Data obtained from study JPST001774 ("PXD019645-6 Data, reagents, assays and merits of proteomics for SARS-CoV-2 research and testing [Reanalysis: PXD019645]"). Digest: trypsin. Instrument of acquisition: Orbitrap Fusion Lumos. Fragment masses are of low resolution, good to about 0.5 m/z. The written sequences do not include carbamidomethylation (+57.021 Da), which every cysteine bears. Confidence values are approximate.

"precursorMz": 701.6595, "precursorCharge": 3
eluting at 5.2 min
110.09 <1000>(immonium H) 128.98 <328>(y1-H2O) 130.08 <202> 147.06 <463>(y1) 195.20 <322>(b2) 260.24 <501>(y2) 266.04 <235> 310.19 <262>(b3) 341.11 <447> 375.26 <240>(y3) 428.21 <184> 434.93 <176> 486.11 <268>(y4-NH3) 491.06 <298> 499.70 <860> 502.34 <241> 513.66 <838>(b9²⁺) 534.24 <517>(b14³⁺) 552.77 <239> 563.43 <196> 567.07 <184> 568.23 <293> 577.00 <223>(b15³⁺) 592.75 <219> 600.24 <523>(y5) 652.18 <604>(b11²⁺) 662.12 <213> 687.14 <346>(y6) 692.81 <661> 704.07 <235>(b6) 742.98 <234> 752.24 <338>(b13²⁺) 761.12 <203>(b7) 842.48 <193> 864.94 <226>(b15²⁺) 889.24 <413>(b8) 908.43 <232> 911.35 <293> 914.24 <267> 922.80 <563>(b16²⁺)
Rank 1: HGDQHEGQHYNISPQDLK, probability 0.99
Cleavages seen: 13 of 17
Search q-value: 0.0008
Order taken from the database: H1-G2, Q4-E6, Y10-N11